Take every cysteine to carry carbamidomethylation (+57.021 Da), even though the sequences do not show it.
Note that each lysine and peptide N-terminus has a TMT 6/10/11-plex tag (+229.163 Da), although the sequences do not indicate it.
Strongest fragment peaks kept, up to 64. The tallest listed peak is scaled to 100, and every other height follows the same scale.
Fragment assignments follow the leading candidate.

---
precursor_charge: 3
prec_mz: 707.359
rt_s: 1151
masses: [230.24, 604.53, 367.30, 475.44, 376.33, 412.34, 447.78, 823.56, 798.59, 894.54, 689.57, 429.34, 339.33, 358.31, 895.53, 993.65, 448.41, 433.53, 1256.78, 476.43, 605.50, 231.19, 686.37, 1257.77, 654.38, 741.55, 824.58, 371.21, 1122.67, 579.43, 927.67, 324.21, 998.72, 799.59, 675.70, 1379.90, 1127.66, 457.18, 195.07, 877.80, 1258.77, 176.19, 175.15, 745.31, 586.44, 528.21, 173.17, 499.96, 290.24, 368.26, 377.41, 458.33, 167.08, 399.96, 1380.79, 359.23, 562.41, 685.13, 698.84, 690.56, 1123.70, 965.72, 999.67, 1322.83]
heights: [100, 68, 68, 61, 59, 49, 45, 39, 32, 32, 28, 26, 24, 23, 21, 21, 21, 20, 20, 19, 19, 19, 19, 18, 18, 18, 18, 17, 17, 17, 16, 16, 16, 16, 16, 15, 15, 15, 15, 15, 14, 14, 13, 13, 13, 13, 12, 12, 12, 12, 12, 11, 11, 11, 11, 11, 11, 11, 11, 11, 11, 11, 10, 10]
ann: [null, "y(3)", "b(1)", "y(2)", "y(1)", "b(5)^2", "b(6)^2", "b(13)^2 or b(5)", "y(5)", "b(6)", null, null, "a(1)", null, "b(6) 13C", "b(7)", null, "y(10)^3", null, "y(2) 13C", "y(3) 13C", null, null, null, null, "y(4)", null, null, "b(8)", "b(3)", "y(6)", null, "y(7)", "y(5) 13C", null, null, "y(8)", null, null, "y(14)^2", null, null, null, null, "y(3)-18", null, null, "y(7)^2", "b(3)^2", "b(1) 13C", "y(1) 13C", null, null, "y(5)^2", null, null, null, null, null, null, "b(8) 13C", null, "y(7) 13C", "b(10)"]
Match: HPDEDAVEAEGHEVK
Probability: 99%
Calculated mass: 2119.0588 Da
Intensity explained: 58%
Cleavages seen: 12 of 14
Taxon: Homo sapiens
Order not fixed by the main ion series: P2-D3, E4-D5

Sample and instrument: Origin (species): Homo sapiens. Peptides were produced with trypsin as the protease. Recorded with HCD fragmentation (instrument: Orbitrap Fusion). Fragment m/z values are accurate only to about 0.5.